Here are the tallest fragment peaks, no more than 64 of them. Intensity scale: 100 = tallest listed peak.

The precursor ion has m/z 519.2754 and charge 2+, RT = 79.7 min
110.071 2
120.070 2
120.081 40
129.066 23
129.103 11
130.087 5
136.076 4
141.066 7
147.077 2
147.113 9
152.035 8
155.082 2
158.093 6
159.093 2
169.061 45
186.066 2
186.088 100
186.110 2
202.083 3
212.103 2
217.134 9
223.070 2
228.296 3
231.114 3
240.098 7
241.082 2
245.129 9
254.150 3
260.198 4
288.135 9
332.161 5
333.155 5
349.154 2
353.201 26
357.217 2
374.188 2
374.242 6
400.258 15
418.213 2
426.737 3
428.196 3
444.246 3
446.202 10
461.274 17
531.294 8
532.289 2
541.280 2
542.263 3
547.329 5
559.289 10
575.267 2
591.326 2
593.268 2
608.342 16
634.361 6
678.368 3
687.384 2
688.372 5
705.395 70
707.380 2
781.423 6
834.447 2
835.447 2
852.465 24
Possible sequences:
1. GQFPFSNLK [99%]
Modified residues: none; Chemical formula: C49H72N12O13; Monoisotopic mass: 1036.5342 Da; Error: +2.0 ppm; Share of listed intensity explained: 75%; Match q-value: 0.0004; Source protein: Serpin-5 (692688, Q6Q2D5); Position in protein: 216-224; Organism: Bombyx mori; Residues the ladder does not order: G1-Q2
Assigned peaks: 120.08: imm(F) | 129.10: y1-H2O | 130.09: y1-NH3 | 147.11: y1 | 158.09: a2 | 169.06: b2-NH3 | 186.09: b2 | 202.08: int SN | 217.13: int FP-CO | 245.13: int FP | 260.20: y2 | 332.16: int PFS | 333.16: b3 | 349.15: int FSN | 353.20: y6²⁺ | 357.22: y3-NH3 | 374.24: y3 | 426.74: y7²⁺ | 444.25: y4-NH3 | 446.20: int PFSN | 461.27: y4 | 559.29: int PFSNL | 608.34: y5 | 687.38: y6-H2O | 688.37: y6-NH3 | 705.40: y6 | 834.45: y7-H2O | 852.47: y7

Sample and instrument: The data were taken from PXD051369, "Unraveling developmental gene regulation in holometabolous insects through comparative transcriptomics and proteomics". The sample was prepared from Bombyx mori. Conditions of this sample: material: whole animal; time: pupa, day 3 post-pupation; stage: pupa. Proteins were subjected to digestion with trypsin. Measured on Orbitrap Exploris 480 (HCD).